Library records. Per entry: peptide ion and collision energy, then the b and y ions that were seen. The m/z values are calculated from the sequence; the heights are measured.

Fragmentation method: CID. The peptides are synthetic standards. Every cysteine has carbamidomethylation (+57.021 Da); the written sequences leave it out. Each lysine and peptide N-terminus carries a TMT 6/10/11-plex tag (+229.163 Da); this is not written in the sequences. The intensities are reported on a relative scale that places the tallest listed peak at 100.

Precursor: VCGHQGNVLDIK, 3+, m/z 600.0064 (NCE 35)
329.239 (2) = b1
342.178 (2) = b4 2+
376.276 (20) = y1
406.208 (15) = b5 2+
434.718 (8) = b6 2+
489.360 (35) = y2
491.740 (45) = b7 2+
541.274 (100) = b8 2+
546.291 (1) = b3
558.335 (6) = y8 2+
604.387 (6) = y3
655.330 (39) = b10 2+
683.350 (16) = b4
711.872 (7) = b11 2+
717.471 (40) = y4
811.408 (2) = b5
816.539 (5) = y5
930.582 (2) = y6
987.604 (5) = y7

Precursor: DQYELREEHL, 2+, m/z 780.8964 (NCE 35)
269.161 (4) = y2
345.197 (30) = b1
398.203 (2) = y3
398.719 (2) = y6 2+
473.256 (7) = b2
517.777 (5) = b6 2+
527.246 (3) = y4
582.298 (15) = b7 2+
608.801 (6) = y9 2+
636.319 (9) = b3
646.820 (62) = b8 2+
683.347 (11) = y5
715.349 (100) = b9 2+
765.362 (48) = b4
796.431 (40) = y6
878.446 (9) = b5
925.474 (6) = y7
1034.547 (4) = b6
1088.537 (8) = y8
1163.589 (4) = b7
1216.596 (21) = y9
1292.632 (10) = b8

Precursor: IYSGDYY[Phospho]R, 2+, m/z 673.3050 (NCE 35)
343.254 (20) = b1
418.149 (2) = y2
502.181 (2) = y7 2+
506.318 (16) = b2
581.212 (89) = y3
593.350 (11) = b3
650.371 (8) = b4
696.239 (3) = y4
753.260 (10) = y5
765.398 (100) = b5
840.292 (18) = y6
928.461 (20) = b6
1003.356 (29) = y7
1171.491 (12) = b7

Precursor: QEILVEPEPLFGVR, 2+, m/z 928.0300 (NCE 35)
331.209 (2) = y3
358.229 (17) = b1
478.277 (3) = y4
487.271 (68) = b2
600.355 (62) = b3
628.356 (2) = y11 2+
688.414 (96) = y6
713.440 (85) = b4
812.508 (86) = b5
817.457 (2) = y7
914.509 (100) = y8
941.551 (92) = b6
1038.603 (2) = b7
1043.552 (67) = y9
1142.620 (52) = y10
1167.646 (46) = b8
1255.704 (62) = y11
1368.789 (35) = y12
1377.783 (3) = b10
1497.831 (24) = y13
1524.851 (3) = b11
1680.941 (9) = b13

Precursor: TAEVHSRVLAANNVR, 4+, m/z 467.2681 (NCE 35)
175.119 (4) = y1
274.187 (3) = y2
287.159 (1) = y5 2+
331.218 (2) = b1
337.524 (5) = b7 3+
338.205 (2) = y9 3+
370.547 (8) = b8 3+
384.216 (7) = b5 2+
388.230 (9) = y3
402.255 (8) = b2
408.242 (20) = b9 3+
412.902 (55) = y11 3+
427.732 (2) = b6 2+
428.754 (1) = y8 2+
431.921 (24) = b10 3+
445.925 (100) = y12 3+
455.600 (14) = b11 3+
493.614 (8) = b12 3+
502.273 (18) = y4
505.783 (4) = b7 2+
506.804 (3) = y9 2+
531.298 (69) = b3
550.320 (59) = y10 2+
555.317 (7) = b8 2+
564.651 (3) = b14 3+
573.310 (12) = y5
611.859 (13) = b9 2+
618.850 (37) = y11 2+
630.366 (21) = b4
644.347 (8) = y6
647.377 (19) = b10 2+
668.384 (5) = y12 2+
682.896 (8) = b11 2+
739.917 (5) = b12 2+
796.939 (3) = b13 2+

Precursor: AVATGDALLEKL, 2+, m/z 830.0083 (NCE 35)
301.207 (27) = b1
400.276 (38) = b2
471.313 (30) = b3
489.360 (39) = y2
544.332 (3) = y8 2+
572.361 (17) = b4
618.402 (27) = y3
629.382 (7) = b5
630.374 (3) = y10 2+
731.486 (28) = y4
744.409 (100) = b6
764.461 (98) = b11 2+
815.446 (17) = b7
844.570 (14) = y5
915.608 (88) = y6
928.530 (30) = b8
1030.635 (9) = y7
1041.614 (21) = b9
1087.656 (30) = y8
1170.657 (27) = b10
1188.704 (35) = y9
1259.741 (38) = y10
1358.809 (21) = y11

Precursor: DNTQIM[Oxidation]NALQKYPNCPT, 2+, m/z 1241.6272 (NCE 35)
345.197 (2) = b1
377.149 (3) = y3
459.240 (5) = b2
560.288 (8) = b3
588.245 (33) = y5
688.346 (32) = b4
751.308 (26) = y6
801.430 (35) = b5
866.477 (32) = b11 2+
948.466 (100) = b6
996.535 (5) = b13 2+
1012.511 (6) = y15 2+
1053.556 (34) = b14 2+
1062.509 (15) = b7
1069.532 (26) = y16 2+
1108.566 (39) = y7
1133.546 (56) = b8
1182.098 (10) = b16 2+
1246.630 (6) = b9
1349.708 (18) = y9
1374.688 (19) = b10
1420.746 (13) = y10
1534.789 (14) = y11
1681.824 (10) = y12
1731.946 (29) = b11
1794.908 (5) = y13
1895.010 (42) = b12
1922.967 (2) = y14

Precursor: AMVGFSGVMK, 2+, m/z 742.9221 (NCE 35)
301.207 (30) = b1
376.276 (25) = y1
432.248 (68) = b2
507.316 (32) = y2
531.316 (43) = b3
588.338 (27) = b4
606.385 (11) = y3
663.406 (27) = y4
735.406 (20) = b5
750.438 (29) = y5
822.438 (23) = b6
879.460 (14) = b7
897.507 (23) = y6
954.528 (100) = y7
978.528 (25) = b8
1053.596 (38) = y8
1109.568 (19) = b9
1184.637 (33) = y9

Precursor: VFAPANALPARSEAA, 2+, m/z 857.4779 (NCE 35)
329.239 (24) = b1
443.243 (2) = y9 2+
476.307 (40) = b2
500.265 (1) = y10 2+
533.268 (3) = y5
547.344 (42) = b3
584.309 (23) = y12 2+
604.305 (2) = y6
644.397 (4) = b4
669.398 (15) = b11 2+
693.362 (4) = y14 2+
701.358 (35) = y7
712.914 (6) = b12 2+
715.434 (9) = b5
777.435 (53) = b13 2+
812.954 (100) = b14 2+
814.442 (13) = y8
829.477 (23) = b6
885.479 (9) = y9
900.514 (18) = b7
999.522 (8) = y10
1013.598 (35) = b8
1070.559 (4) = y11
1110.651 (1) = b9
1167.612 (95) = y12
1181.688 (2) = b10
1238.649 (32) = y13
1385.717 (48) = y14

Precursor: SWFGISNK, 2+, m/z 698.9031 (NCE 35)
317.202 (40) = b1
376.276 (24) = y1
490.319 (25) = y2
503.282 (58) = b2
540.806 (1) = y7 2+
577.351 (100) = y3
650.350 (60) = b3
707.371 (28) = b4
747.456 (88) = y5
820.456 (53) = b5
894.525 (78) = y6
907.488 (21) = b6
1021.530 (18) = b7
1080.604 (47) = y7

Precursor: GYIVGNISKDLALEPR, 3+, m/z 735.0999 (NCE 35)
272.172 (20) = y2
287.192 (1) = b1
401.214 (1) = y3
450.255 (3) = b2
514.298 (1) = y4
563.339 (4) = b3
585.336 (3) = y5
629.372 (1) = y9 2+
662.407 (4) = b4
685.914 (4) = y10 2+
695.927 (4) = b9 2+
698.420 (18) = y6
719.429 (8) = b5
742.935 (1) = y11 2+
753.440 (35) = b10 2+
771.446 (3) = y12 2+
809.982 (8) = b11 2+
813.446 (3) = y7
820.980 (3) = y13 2+
833.472 (3) = b6
845.501 (9) = b12 2+
877.522 (3) = y14 2+
902.043 (15) = b13 2+
946.556 (2) = b7
959.054 (3) = y15 2+
966.564 (100) = b14 2+
1015.090 (4) = b15 2+